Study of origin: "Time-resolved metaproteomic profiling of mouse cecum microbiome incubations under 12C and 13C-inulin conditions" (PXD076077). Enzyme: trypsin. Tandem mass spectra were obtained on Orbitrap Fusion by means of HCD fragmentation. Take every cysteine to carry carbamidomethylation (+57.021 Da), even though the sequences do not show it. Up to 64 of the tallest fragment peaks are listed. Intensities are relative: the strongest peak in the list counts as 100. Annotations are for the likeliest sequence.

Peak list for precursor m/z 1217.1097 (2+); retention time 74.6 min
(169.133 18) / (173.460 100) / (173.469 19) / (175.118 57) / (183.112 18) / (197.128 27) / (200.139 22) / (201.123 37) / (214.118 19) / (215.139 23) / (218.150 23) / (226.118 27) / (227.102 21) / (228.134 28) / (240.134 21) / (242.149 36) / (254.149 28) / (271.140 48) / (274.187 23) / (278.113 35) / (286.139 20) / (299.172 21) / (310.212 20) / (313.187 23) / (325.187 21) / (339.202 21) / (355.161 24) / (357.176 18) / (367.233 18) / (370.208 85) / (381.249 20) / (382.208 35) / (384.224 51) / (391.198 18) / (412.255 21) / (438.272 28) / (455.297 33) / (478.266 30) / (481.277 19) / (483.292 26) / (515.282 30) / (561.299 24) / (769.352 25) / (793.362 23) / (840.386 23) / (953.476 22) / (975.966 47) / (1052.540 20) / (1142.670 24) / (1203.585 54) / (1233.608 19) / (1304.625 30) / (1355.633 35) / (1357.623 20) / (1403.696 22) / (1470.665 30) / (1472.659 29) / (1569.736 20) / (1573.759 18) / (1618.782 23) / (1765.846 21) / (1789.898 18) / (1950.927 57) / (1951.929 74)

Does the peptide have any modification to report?
No, nothing to report.

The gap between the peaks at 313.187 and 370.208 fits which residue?
Spacing 57.021 -> glycine (G), residue mass 57.021.

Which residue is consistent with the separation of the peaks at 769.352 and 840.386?
The separation is 71.034, consistent with alanine (A) at residue mass 71.037.

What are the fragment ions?
218.15,y2
769.35,y6
840.39,y7
953.48,y8
1052.54,y9
1355.63,y12
1470.67,y13
1569.74,y14
1950.93,y18
975.97,y18^2+
242.15,b3
313.19,b4
370.21,b5
483.29,b6
200.14,y2-H2O
201.12,y2-NH3
455.30,a6
254.15,internal-PGV
299.17,internal-VAAG
325.19,internal-GIPG
339.20,internal-AGIP
367.23,internal-IPGV
382.21,internal-PGVQ
384.22,internal-GVQV
481.28,internal-PGVQV
1951.93,y18 13C

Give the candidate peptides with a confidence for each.
AVAAGIPGVQVDGMDVLACYEVAK
Estimated confidence: 0.99

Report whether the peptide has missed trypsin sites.
No site was missed.

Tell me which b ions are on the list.
b3, b4, b5 and b6.

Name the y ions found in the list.
y2, y6, y7, y8, y9, y12, y13, y14 and y18.

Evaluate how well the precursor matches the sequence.
Referenced to the computed m/z of 1217.1113, the error is -1.3 ppm.